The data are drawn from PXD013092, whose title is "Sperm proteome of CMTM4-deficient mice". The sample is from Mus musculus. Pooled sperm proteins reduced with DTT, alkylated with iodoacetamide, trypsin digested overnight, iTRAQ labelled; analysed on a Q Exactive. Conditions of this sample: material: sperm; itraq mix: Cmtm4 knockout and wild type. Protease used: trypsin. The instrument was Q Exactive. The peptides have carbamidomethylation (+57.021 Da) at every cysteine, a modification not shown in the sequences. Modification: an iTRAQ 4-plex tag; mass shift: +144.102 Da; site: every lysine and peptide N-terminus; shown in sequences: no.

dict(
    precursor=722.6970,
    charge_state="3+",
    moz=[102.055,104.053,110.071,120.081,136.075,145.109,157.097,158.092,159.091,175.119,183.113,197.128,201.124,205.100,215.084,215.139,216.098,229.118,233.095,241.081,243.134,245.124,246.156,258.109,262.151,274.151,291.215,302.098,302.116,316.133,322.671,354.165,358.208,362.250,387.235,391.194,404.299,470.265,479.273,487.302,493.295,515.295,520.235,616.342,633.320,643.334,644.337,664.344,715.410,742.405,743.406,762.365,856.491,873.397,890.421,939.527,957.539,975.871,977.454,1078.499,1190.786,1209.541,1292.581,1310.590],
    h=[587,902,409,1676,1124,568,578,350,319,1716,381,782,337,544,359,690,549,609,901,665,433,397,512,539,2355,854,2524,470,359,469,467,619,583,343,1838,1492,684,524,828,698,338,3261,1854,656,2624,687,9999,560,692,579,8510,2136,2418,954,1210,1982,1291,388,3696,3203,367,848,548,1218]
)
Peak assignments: 175.119: y1, 262.151: y2, 391.194: y3, 520.235: y4, 633.320: y5, 762.365: y6, 890.421: y7, 977.454: y8, 1078.499: y9, 1209.541: y10, 1310.590: y11, 274.151: b1, 387.235: b2, 515.295: b3, 644.337: b4, 743.406: b5, 856.491: b6, 957.539: b7, 158.092: y1-NH3, 245.124: y2-NH3, 873.397: y7-NH3, 1292.581: y11-H2O, 939.527: b7-H2O, 246.156: a1, 487.302: a3, 616.342: a4, 715.410: a5, 197.128: internal IT-H2O, 201.124: internal EV-CO, 205.100: internal TM-CO, 215.084: internal TM-H2O, 215.139: internal IT, 216.098: internal SQ, 229.118: internal EV, 233.095: internal TM, 243.134: internal EL, 258.109: internal QE, 102.055: immonium E, 104.053: immonium M, 145.109: tag ion
Candidates, best first:
- ELQEVITMTSQELEESR (0.99)
Monoisotopic mass: 2165.0644 Da | Precursor error: +2.2 ppm | Bond coverage: 16 of 16 | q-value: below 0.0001 | Source protein: Golgin subfamily A member 3 (Golga3, P55937) | Residues: 1060-1076 | Measured neutral mass: 2165.069 Da | Residues the ladder does not order: none